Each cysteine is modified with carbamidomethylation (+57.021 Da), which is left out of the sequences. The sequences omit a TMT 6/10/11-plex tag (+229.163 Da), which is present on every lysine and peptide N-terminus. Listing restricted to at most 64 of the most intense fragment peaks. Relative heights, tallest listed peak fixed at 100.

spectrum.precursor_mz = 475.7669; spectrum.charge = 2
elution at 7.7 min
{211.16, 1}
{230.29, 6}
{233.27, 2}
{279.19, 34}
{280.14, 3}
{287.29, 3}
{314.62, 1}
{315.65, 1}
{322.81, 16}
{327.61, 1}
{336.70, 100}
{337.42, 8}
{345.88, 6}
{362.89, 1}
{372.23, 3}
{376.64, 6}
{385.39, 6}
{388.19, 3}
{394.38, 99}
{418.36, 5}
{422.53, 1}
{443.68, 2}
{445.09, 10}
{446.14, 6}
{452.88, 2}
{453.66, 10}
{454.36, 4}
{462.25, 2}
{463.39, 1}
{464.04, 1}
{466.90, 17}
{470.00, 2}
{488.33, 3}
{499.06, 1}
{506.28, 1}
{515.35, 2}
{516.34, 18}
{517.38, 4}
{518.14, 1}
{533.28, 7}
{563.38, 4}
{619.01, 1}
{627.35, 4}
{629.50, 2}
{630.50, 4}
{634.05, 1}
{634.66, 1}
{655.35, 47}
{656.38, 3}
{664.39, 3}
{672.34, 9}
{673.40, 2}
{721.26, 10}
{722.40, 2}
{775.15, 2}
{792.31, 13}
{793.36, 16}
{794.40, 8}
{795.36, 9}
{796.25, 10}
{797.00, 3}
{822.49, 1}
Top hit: GTGARPY (confidence 98%)
Molecular formula: C39[13C]4H68N11[15N]O12
Monoisotopic mass: 949.5184 Da
Share of listed intensity explained: 46%
Bond coverage: 5 of 6
Fragment annotation: 279.19 = y2; 287.29 = b1; 336.70 = b5++; 388.19 = b2; 445.09 = b3; 466.90 = parent-H2O++; 516.34 = b4; 517.38 = b4 13C; 563.38 = y5; 655.35 = b5-NH3; 656.38 = b5-NH3 13C; 664.39 = y6; 672.34 = b5; 673.40 = b5 13C

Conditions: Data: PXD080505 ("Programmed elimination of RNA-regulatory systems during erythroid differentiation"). The study covers Homo sapiens and Mus musculus. Conditions of this sample: material: sorted blood reticulocytes; method: TMT multiplexed, SPS-MS3 with FAIMS; fraction: BPRP fraction 10. The proteins underwent trypsin digestion. Fragmentation method: CID. Fragment tolerance: 0.5 m/z.